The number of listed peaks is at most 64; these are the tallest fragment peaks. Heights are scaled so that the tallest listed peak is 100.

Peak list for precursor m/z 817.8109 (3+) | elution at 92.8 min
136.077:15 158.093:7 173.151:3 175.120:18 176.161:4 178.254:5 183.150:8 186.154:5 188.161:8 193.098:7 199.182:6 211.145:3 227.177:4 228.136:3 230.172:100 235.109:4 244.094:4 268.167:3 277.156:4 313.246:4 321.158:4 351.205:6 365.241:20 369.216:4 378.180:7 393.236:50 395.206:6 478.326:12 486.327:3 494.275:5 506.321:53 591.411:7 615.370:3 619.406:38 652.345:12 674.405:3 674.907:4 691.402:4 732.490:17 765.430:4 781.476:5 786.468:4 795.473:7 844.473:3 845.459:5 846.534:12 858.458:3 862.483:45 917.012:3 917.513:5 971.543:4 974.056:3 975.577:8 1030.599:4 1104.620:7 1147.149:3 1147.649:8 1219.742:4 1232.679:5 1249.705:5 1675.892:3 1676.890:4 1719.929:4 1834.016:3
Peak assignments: 175.120 y1 +R, 395.206 y3 +GY, 494.275 y4 +V, 652.345 y6 +GT, 765.430 y7 +I, 862.483 y8 +P, 1219.742 y9 +K(tmt), 674.405 y10++ +Q, 1719.929 y13 +NEE, 917.012 y14++ +L, 393.236 b1 +(tmt)-Y, 506.321 b2 +L, 619.406 b3 +I, 732.490 b4 +L, 846.534 b5 +N, 975.577 b6 +E, 1104.620 b7 +E, 1232.679 b8 +Q, 795.473 b9++ +K(tmt), 158.093 y1-NH3, 321.158 y2-NH3, 378.180 y3-NH3, 844.473 y8-H2O, 845.459 y8-NH3, 786.468 b9-H2O++, 365.241 a1, 478.326 a2, 591.411 a3, 183.150 int(PI-CO), 199.182 int(LI-CO), 211.145 int(PI), 227.177 int(LI), 228.136 int(LN), 244.094 int(NE), 268.167 int(PIG), 369.216 int(PIGT), 486.327 int(QK(tmt)), 615.370 int(EQK(tmt)), 136.077 imm(Y), 230.172 whole tag, 674.907 y10++ iso1, 917.513 y14++ iso1
Likeliest peptide: (tmt)-YLILNEEQK(tmt)PIGTVGYR (prob. 99%)
PTMs: a TMT 6/10/11-plex tag on the N-terminus and a TMT 6/10/11-plex tag on K9; Elemental formula: C107[13C]8H185N25[15N]2O31; Theoretical neutral mass: 2450.3939 Da; Matched intensity: 84%; Cleavages seen: 14 of 16; Organism: Desulfitobacterium hafniense; Order taken from the database: G12-T13, G15-Y16

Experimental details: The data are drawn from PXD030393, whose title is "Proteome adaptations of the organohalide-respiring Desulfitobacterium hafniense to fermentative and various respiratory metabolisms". Taxonomy: Desulfitobacterium hafniense DCB-2. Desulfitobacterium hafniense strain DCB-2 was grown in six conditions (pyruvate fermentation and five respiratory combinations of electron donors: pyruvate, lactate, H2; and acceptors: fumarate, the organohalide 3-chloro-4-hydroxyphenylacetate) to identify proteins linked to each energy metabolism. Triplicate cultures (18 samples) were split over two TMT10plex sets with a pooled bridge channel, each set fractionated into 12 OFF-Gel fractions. Recorded for this sample: strain: DCB-2; material: cells; extract: OFF-Gel peptide fraction; fraction: 07. The digesting enzyme was trypsin. Instrument used: Orbitrap Fusion Lumos. Fragmentation used: HCD.